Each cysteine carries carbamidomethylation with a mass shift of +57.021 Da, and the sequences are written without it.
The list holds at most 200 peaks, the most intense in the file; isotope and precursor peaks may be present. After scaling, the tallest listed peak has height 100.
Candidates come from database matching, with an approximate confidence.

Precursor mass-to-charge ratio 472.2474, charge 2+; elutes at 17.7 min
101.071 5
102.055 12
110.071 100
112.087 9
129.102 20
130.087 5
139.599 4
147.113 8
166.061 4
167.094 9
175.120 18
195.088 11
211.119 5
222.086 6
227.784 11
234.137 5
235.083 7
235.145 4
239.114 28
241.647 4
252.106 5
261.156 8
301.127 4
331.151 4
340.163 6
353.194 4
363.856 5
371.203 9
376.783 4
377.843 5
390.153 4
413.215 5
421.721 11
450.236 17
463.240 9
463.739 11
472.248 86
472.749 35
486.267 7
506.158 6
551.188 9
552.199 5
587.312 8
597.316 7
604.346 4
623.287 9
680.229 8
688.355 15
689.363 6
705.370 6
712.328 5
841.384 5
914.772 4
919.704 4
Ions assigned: y(1) +R = 175.120, y(4) +LCR = 604.346, y(5) +T = 705.370, y(5) 2+ = 353.194, y(6) 2+ +H = 421.721, b(2) +TH = 239.114, b(3) +T = 340.163, y(4)-NH3 = 587.312, y(5)-NH3 = 688.355, y(6)-NH3 2+ = 413.215, a(2) = 211.119, precursor-H2O 2+ = 463.240, precursor-NH3 2+ = 463.739, precursor 2+ = 472.248, imm H = 110.071, imm R-NH3 = 112.087, precursor 2+ iso1 = 472.749, y(5)-NH3 iso1 = 689.363
Best hit: THTLCRR (90%)
Chemical formula: C37H66N16O11S
Monoisotopic mass: 942.4818 Da
Matched intensity: 60%
Bonds covered: 4 of 6
Protein match: Large ribosomal subunit protein eL37 (Rpl37, Q9D823)
Protein's organism: Mus musculus
Precursor neutral mass: 942.480 Da

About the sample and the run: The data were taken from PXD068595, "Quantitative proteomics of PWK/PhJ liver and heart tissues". Sample source (organism): Mus musculus. The sample: strain: PWK/PhJ; material: heart. Proteolysis was carried out with trypsin. Instrument: Orbitrap Exploris 480 (fragmentation by HCD).